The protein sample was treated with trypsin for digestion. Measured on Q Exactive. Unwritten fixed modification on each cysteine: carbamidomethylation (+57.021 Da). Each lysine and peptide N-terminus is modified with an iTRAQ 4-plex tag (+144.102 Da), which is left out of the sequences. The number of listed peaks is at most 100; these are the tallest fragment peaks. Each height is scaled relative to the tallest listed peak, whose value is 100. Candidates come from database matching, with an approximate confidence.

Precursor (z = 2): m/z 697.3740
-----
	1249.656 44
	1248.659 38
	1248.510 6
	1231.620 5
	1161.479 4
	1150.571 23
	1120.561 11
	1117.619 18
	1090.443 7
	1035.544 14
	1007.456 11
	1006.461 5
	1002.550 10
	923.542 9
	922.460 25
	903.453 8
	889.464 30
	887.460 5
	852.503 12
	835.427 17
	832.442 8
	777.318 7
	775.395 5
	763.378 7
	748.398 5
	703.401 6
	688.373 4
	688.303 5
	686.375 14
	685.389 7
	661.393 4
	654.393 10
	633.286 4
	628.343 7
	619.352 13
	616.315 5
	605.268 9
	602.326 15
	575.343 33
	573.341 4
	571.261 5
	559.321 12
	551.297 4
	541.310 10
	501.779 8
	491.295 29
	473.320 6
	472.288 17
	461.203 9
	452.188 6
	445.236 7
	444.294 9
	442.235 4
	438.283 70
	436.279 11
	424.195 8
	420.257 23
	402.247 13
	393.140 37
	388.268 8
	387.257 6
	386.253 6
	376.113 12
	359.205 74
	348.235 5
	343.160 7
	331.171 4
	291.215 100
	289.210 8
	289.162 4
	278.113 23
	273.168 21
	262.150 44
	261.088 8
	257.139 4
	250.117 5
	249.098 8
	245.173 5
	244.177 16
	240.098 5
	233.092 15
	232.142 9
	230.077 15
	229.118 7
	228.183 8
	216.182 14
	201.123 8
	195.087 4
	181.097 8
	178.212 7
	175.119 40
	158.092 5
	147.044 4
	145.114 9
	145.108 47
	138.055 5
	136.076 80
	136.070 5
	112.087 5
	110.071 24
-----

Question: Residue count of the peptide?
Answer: It contains 10 residues.

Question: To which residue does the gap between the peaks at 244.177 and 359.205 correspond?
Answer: A gap of 115.028 fits aspartate (D), residue mass 115.027.

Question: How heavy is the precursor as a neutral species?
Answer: Result 1392.733 Da; calc: (m/z − 1.00728) × 2.

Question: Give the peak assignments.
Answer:
145.108	cleaved tag
216.182	a1
244.177	b1
291.215	y1
359.205	b2
402.247	y2-H2O
420.257	y2
444.294	a3
472.288	b3
491.295	y3
541.310	b4-H2O
559.321	b4
602.326	y4-NH3
619.352	y4
628.343	b5-H2O
688.373	parent-H2O 2+
748.398	y5
775.395	b6
835.427	y6
903.453	b7
922.460	y7
1035.544	y8
1150.571	y9

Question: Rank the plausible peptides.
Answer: VDLSSEQAEK - 0.99